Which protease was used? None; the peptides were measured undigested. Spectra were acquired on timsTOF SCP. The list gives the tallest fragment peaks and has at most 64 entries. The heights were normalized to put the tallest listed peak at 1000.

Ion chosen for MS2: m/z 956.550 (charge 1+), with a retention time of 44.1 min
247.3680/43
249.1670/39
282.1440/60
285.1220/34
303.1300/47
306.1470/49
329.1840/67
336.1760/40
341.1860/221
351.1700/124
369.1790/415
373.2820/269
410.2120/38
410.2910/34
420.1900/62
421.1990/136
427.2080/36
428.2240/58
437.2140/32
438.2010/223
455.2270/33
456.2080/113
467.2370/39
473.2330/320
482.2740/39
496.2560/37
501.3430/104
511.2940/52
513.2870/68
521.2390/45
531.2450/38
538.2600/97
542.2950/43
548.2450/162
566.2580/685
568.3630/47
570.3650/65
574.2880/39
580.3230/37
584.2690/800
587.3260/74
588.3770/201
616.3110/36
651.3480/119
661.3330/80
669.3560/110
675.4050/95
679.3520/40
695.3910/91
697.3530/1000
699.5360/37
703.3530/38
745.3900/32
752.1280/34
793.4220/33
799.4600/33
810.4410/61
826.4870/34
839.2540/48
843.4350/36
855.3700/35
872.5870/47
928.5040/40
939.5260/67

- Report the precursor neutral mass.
  First m/z − 1.00728, then × 1: 955.543 Da.

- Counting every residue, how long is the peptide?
  Peptide length = 9 residues.

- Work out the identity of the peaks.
  282.1440 is b3, 285.1220 is internal SSQ-H2O, 303.1300 is internal SSQ, 329.1840 is internal SQL, 341.1860 is a4, 351.1700 is b4-H2O, 369.1790 is b4, 373.2820 is y3, 438.2010 is b5-H2O, 456.2080 is b5, 501.3430 is y4, 566.2580 is b6-H2O, 570.3650 is y5-H2O, 584.2690 is b6, 588.3770 is y5, 669.3560 is a7, 675.4050 is y6, 679.3520 is b7-H2O, 697.3530 is b7, 793.4220 is b8-NH3, 810.4410 is b8, 939.5260 is parent-NH3

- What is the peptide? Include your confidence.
  [Gln->pyro-Glu]-QIGSSQLLK - 0.99